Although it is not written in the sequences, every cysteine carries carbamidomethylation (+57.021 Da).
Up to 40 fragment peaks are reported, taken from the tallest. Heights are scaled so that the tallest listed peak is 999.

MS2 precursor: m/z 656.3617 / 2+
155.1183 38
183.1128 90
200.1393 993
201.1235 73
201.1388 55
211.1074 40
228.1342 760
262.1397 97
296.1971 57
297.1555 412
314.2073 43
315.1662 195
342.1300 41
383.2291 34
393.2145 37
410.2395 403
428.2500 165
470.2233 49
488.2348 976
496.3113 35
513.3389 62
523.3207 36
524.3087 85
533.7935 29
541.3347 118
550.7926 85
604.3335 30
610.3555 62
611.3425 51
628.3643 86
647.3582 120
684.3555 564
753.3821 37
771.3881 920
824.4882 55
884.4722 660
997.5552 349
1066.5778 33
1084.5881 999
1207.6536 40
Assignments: 262.1397 [y2], 488.2348 [y4], 684.3555 [y6], 771.3881 [y7], 884.4722 [y8], 997.5552 [y9], 1084.5881 [y10], 228.1342 [b2], 315.1662 [b3], 428.2500 [b4], 541.3347 [b5], 628.3643 [b6], 824.4882 [b8], 470.2233 [y4-H2O], 753.3821 [y7-H2O], 1066.5778 [y10-H2O], 533.7935 [y10-H2O++], 211.1074 [b2-NH3], 297.1555 [b3-H2O], 410.2395 [b4-H2O], 523.3207 [b5-H2O], 524.3087 [b5-NH3], 610.3555 [b6-H2O], 611.3425 [b6-NH3], 200.1393 [a2], 513.3389 [a5], 647.3582 [precursor-H2O++], 183.1128 [internal-LS-H2O], 201.1235 [internal-LS], 296.1971 [internal-LSL-H2O], 314.2073 [internal-LSL], 342.1300 [internal-PED]
Likeliest peptide: NLSLLSPVPEDK, probability 99%
Theoretical neutral mass: 1310.7082 Da
Bond coverage: 7 of 11

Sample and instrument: Recorded for this sample: run type: standard. Precursor fragmentation: HCD. The peptides are synthetic standards.